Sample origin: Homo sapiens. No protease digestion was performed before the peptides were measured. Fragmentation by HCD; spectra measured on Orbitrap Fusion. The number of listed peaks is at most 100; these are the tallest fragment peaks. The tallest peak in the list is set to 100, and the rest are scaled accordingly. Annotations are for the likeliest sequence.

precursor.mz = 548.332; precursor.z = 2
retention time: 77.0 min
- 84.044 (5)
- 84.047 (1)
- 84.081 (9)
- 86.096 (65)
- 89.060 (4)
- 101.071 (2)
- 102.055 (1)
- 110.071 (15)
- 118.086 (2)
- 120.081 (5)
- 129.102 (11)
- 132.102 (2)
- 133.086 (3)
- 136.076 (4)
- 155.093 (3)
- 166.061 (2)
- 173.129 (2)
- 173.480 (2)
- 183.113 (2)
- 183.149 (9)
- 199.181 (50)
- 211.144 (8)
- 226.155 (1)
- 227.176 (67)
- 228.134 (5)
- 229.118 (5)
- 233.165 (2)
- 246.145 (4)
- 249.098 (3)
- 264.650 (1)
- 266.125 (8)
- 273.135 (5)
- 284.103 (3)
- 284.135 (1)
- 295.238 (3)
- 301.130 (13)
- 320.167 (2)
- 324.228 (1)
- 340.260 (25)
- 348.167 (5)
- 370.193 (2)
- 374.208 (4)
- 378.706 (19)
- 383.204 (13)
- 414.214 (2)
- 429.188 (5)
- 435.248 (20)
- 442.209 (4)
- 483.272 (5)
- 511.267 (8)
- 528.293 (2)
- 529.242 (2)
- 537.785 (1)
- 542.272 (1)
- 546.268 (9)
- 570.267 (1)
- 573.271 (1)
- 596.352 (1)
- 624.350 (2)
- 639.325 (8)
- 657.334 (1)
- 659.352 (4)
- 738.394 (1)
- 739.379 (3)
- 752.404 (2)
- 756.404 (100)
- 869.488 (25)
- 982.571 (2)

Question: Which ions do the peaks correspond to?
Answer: 84.044 Q-NH3 immonium; 86.096 L/I immonium; 101.071 Q immonium; 110.071 H immonium; 118.086 y1; 136.076 Y immonium; 183.149 int LP-CO; 199.181 a2; 211.144 int LP; 227.176 b2; 228.134 y2-H2O; 229.118 y2-NH3; 246.145 y2; 266.125 int HQ; 273.135 int YH-CO; 301.130 int YH; 324.228 int LLP; 340.260 b3; 370.193 y6-NH3++; 374.208 int PIY; 378.706 y6++; 383.204 y3; 414.214 int IYH; 429.188 int YHQ; 435.248 y7++; 483.272 y8-NH3++; 511.267 int PIYH; 529.242 y4-NH3; 542.272 int IYHQ; 546.268 y4; 639.325 int PIYHQ; 659.352 y5; 739.379 y6-NH3; 756.404 y6; 869.488 y7; 982.571 y8

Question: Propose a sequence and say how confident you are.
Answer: LLLPIYHQV (confidence 0.99)

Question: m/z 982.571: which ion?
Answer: The peak at m/z 982.571 belongs to y8, i.e. the last 8 residues (LLPIYHQV), charge 1+.

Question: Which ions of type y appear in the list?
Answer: y1, y2, y3, y4, y5, y6, y7 and y8.